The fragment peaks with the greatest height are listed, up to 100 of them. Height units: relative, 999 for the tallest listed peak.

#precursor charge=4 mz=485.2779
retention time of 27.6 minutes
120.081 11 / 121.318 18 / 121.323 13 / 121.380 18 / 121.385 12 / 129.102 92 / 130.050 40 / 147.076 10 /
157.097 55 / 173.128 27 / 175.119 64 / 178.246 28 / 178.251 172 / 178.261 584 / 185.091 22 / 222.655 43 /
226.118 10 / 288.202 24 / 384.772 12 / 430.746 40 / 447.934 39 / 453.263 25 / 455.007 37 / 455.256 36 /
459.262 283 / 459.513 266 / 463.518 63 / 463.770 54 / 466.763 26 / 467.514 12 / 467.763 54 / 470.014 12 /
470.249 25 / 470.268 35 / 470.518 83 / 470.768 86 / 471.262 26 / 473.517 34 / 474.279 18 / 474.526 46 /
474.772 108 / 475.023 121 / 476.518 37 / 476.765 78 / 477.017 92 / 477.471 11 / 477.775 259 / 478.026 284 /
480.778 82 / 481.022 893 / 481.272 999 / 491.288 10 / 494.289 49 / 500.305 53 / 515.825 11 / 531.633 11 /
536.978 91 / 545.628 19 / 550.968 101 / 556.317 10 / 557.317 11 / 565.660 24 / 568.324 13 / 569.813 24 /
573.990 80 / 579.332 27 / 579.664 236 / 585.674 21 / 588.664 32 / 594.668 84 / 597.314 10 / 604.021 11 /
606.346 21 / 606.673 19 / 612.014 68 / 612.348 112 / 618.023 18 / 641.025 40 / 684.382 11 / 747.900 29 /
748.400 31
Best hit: SPQQRWRAKVQERIR
Match probability: 99%
Modified residues: none; Elemental formula: C83H140N32O22; Theoretical neutral mass: 1937.0820 Da; Matched intensity: 39%; Backbone bonds with an ion: 8 of 14; Species: Homo sapiens; Precursor neutral mass: 1937.082 Da; Order not shown by the fragments: Q3-R5, W6-R7, A8-K9, V10-E12
Peaks accounted for:
157.097,a2
175.119,y1
185.091,b2
222.655,y3²⁺
288.202,y2
447.934,y10³⁺
463.518,y14⁴⁺
463.770,y14⁴⁺+i
470.249,b7²⁺
480.778,prec-H2O⁴⁺
481.022,prec-NH3⁴⁺
481.272,prec-NH3⁴⁺+i
500.305,y8²⁺
550.968,b13³⁺
556.317,y4-NH3
569.813,b9²⁺
588.664,b14³⁺
597.314,b5
684.382,y5-NH3
747.900,b12²⁺
748.400,b12²⁺+i

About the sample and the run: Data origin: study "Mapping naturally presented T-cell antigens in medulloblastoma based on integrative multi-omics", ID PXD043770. The origin of the sample is Homo sapiens. Experimental condition: material: brain tumor tissue; clinical group: medulloblastoma; extract: HLA class II immunoprecipitation (Tü39 and L243). No protease step here; the peptides were measured undigested. The spectra come from Orbitrap Fusion Lumos, and fragmentation was by HCD.